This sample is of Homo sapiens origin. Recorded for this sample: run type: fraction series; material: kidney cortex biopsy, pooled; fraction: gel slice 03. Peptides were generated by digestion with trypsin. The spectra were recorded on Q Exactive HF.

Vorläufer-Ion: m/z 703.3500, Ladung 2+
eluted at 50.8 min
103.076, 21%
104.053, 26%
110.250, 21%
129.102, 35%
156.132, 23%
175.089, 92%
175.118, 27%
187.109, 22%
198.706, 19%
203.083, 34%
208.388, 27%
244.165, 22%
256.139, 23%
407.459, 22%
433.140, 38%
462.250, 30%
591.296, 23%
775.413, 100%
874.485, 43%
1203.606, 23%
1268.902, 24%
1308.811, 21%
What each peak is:
462.250 → y4
591.296 → y5
775.413 → y7
874.485 → y8
1203.606 → y11
203.083 → b2
433.140 → b4
129.102 → y1-H2O
175.089 → a2
104.053 → Imm-M
Best candidate: MADDVVAIESEVK
Reliability: almost certain
Molecular formula: C59H100N14O23S
Monoisotopic mass: 1404.6806 Da
Matched intensity: 62%
Protein match: Nesprin-2 (SYNE2, Q8WXH0)
Protein positions: 3888-3900
Taxon: Homo sapiens
Order not shown by the fragments: M1-A2, A7-I8, S10-K13